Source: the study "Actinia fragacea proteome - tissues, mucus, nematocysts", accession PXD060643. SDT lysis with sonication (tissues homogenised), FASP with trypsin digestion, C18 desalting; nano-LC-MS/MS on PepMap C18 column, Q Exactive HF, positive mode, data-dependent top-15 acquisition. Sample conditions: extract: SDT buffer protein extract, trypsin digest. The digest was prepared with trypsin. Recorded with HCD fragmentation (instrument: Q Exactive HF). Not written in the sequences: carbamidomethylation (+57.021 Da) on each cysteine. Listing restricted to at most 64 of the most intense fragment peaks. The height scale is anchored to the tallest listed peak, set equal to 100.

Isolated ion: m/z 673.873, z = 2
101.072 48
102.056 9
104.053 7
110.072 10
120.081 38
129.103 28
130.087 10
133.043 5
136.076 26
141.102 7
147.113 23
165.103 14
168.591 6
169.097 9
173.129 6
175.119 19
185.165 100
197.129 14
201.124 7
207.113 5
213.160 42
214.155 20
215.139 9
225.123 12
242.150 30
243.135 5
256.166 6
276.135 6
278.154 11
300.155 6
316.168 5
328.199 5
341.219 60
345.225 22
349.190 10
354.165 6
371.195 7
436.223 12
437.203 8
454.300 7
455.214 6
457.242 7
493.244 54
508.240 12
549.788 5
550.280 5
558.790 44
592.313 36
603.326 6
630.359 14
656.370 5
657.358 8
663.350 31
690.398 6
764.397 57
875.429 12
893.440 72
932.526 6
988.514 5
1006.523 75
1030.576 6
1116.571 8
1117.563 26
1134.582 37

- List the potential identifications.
  1. VIQLETAVGSAMK - 99%

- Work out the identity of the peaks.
  101.072 -> Q immonium, 102.056 -> E immonium, 104.053 -> M immonium, 129.103 -> y1-H2O, 130.087 -> y1-NH3, 147.113 -> y1, 185.165 -> a2, 213.160 -> b2, 214.155 -> int IQ-CO, 215.139 -> int LE-CO, 225.123 -> int LE-H2O, 242.150 -> int IQ, 243.135 -> int LE, 278.154 -> y2, 341.219 -> b3, 349.190 -> y3, 371.195 -> int QLE, 436.223 -> y4, 454.300 -> b4, 493.244 -> y5, 558.790 -> y11-H2O^2+, 592.313 -> y6, 663.350 -> y7, 764.397 -> y8, 875.429 -> y9-H2O, 893.440 -> y9, 988.514 -> y10-H2O, 1006.523 -> y10, 1116.571 -> y11-H2O, 1117.563 -> y11-NH3, 1134.582 -> y11